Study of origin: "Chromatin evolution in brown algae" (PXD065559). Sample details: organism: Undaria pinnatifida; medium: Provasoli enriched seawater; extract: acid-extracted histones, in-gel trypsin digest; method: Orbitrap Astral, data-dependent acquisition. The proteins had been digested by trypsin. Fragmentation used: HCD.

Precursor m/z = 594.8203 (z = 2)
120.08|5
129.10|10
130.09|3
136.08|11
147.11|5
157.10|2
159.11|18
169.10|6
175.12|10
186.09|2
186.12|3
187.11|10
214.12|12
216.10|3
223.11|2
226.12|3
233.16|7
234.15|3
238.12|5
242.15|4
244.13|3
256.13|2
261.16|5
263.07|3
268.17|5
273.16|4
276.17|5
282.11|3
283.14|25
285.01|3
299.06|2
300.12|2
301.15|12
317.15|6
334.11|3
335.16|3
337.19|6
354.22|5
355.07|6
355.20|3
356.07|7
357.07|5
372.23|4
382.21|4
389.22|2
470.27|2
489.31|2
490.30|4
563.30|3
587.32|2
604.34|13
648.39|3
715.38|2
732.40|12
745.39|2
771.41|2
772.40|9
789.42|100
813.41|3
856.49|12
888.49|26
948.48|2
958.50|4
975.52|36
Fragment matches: 175.12 = y(1) +R, 276.17 = y(2) +T, 490.30 = y(4) +TL, 604.34 = y(5) +N, 732.40 = y(6) +Q, 789.42 = y(7) +G, 888.49 = y(8) +V, 975.52 = y(9) +S, 214.12 = b(3) +GGV, 301.15 = b(4) +S, 372.23 = y(3)-NH3, 587.32 = y(5)-NH3, 771.41 = y(7)-H2O, 772.40 = y(7)-NH3, 958.50 = y(9)-NH3, 283.14 = b(4)-H2O, 382.21 = b(5)-H2O, 186.12 = a(3), 273.16 = a(4), 129.10 = int(GV-CO), 157.10 = int(GV), 159.11 = int(VS-CO), 169.10 = int(VS-H2O), 186.09 = int(GQ), 187.11 = int(VS), 216.10 = int(NT), 226.12 = int(GVS-H2O), 244.13 = int(GVS)
Peptide: GGVSVGQNTLTR - 0.99
Modifications: none
Monoisotopic mass: 1187.6258 Da
Error: +0.2 ppm
Explained intensity: 70%
Bonds covered: 8 of 11
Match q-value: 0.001
Source protein: Cytochrome b6 (petB, A0A0R6LUK1)
Order not fixed by the main ion series: G1-V3, T9-L10